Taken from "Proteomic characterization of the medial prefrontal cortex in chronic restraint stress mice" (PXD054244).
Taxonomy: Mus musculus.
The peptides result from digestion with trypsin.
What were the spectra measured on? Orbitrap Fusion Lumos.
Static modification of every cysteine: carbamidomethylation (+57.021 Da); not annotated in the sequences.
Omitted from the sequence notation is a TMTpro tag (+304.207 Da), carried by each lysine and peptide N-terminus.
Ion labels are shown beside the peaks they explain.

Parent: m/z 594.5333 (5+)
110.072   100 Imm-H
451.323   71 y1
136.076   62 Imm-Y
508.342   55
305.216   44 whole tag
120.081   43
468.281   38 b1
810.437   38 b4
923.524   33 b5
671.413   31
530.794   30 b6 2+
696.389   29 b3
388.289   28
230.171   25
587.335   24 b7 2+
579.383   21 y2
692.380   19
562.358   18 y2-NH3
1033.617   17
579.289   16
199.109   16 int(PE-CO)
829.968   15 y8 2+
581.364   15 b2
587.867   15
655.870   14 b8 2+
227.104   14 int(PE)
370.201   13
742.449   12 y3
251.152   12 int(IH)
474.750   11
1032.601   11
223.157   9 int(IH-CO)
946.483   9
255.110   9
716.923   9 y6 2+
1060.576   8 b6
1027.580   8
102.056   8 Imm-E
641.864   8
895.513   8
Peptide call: YLDNIHLHPEEEKYQK
Confidence in the match: secure, 99%
Modifications: only the fixed ones | Theoretical neutral mass: 2967.6276 Da | Precursor error: +0.8 ppm | Cleavages seen: 12 of 15